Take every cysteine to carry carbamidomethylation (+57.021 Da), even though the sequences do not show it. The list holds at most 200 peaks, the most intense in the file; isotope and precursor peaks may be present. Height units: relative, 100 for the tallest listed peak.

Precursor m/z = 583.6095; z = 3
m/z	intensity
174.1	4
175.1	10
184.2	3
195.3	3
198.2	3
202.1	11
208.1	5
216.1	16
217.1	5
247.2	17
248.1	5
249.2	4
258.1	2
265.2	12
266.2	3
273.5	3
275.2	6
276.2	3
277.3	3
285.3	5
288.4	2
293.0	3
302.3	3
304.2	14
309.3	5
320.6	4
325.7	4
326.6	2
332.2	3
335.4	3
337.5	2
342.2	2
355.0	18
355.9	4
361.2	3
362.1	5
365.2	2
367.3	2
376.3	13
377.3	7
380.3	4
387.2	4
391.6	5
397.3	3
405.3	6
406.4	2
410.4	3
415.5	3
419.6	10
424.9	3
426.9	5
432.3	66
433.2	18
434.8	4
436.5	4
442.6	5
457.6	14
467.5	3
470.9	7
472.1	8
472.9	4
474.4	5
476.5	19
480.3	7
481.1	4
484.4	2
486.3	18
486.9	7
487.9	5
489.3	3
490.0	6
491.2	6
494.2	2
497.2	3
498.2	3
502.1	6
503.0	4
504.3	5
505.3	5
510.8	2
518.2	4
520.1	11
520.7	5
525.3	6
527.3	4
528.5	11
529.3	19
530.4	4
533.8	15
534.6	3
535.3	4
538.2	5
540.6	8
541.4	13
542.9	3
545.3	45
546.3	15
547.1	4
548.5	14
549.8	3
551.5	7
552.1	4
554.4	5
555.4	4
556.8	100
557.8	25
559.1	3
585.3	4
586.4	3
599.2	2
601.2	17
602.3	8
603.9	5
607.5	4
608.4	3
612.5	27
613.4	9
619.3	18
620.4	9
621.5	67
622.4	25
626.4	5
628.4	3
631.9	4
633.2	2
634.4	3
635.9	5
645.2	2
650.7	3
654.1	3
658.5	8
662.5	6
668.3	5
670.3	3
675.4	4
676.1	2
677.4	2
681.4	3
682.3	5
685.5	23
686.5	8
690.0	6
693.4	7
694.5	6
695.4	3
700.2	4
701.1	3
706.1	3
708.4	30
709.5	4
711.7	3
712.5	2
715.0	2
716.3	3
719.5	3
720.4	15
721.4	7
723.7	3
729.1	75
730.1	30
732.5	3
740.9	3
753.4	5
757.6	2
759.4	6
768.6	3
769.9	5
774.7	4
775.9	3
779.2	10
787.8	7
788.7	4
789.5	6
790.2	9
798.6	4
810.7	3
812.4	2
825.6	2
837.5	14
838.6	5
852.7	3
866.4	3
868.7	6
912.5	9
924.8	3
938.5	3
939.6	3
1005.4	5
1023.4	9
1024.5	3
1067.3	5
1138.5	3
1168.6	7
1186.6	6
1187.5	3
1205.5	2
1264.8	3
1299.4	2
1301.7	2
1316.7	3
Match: EYSKEGW[Dioxidation]EYLKER - 0.90
Modifications: dioxidation on W7 | Elemental formula: C78H113N19O27 | Backbone bonds with an ion: 11 of 12 | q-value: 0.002 | Residues whose order the peaks leave open: E1-Y2
Identified fragments: 175.1 = y1+ | 304.2 = y2+ | 432.3 = y3+ | 545.3 = y4+ | 708.4 = y5+ | 355.0 = y5++ | 837.5 = y6+ | 419.6 = y6++ | 528.5 = y7++ | 556.8 = y8++ | 621.5 = y9++ | 685.5 = y10++ | 457.6 = y10+++ | 729.1 = y11++ | 486.3 = y11+++ | 912.5 = b7+ | 612.5 = y9-H2O++ | 619.3 = b5-H2O+ | 1023.4 = b8-H2O+ | 265.2 = a2+ | 433.2 = y3+ isotope | 546.3 = y4+ isotope | 620.4 = b5-H2O+ isotope | 709.5 = y5+ isotope | 838.6 = y6+ isotope | 1024.5 = b8-H2O+ isotope

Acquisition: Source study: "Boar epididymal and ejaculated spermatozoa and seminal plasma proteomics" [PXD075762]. The origin of the sample is Sus scrofa domesticus. The sample: strain: Pietrain; material: ejaculated spermatozoa; health: mature fertile; fraction: gel band 19; extract: SDS extraction, SDS-PAGE in-gel tryptic digest. The sample was digested using trypsin. Note that the data were acquired on LTQ Orbitrap Velos with CID fragmentation. MS2 resolution: low (0.5 m/z tolerance).